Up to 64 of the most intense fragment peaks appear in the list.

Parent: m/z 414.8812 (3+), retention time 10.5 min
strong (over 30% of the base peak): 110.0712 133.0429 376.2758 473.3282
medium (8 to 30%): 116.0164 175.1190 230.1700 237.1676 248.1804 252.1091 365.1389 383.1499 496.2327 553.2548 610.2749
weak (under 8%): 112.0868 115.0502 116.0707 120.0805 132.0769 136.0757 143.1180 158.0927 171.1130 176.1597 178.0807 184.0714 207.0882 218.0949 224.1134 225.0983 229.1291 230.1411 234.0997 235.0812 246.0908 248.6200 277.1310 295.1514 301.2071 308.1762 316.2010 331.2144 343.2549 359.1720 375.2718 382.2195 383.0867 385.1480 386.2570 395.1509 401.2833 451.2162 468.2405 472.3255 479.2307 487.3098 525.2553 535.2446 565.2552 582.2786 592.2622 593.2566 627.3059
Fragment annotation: 376.2758 (y1 +K[TMT6plex]) | 473.3282 (y2 +P) | 237.1676 (y2^2) | 252.1091 (b2 +HN) | 383.1499 (b3 +M) | 496.2327 (b4 +L) | 248.6200 (b4^2) | 553.2548 (b5 +G) | 277.1310 (b5^2) | 610.2749 (b6 +G) | 234.0997 (b2-H2O) | 235.0812 (b2-NH3) | 365.1389 (b3-H2O) | 535.2446 (b5-H2O) | 592.2622 (b6-H2O) | 224.1134 (a2) | 468.2405 (a4) | 582.2786 (a6) | 115.0502 (int(GG)) | 143.1180 (int(LG-CO)) | 171.1130 (int(LG)) | 218.0949 (int(NM-CO)) | 246.0908 (int(NM)) | 359.1720 (int(NML)) | 110.0712 (H immonium) | 133.0429 (C(cam) immonium) | 230.1700 (intact tag)
Putative IDs:
- HNMLGGC[Carbamidomethyl]PK[TMT6plex], confident, 99%
Modifications: carbamidomethylation on C7 and a TMT 6/10/11-plex tag on K9
Monoisotopic mass: 1241.6212 Da
Precursor error: +0.5 ppm
Intensity explained: 79%
Bond coverage: 7 of 8
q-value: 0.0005
Protein: Glutathione S-transferase class-mu 26 kDa isozyme (P08515)
Location: 79-87
Protein's organism: Schistosoma japonicum
Observed mass: 1241.622 Da
Order not shown by the fragments: H1-N2

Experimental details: Source organism: Homo sapiens. Sample details: material: vitreous humor. Digestion was done with trypsin. Instrument: Orbitrap Exploris 480 (fragmentation by HCD).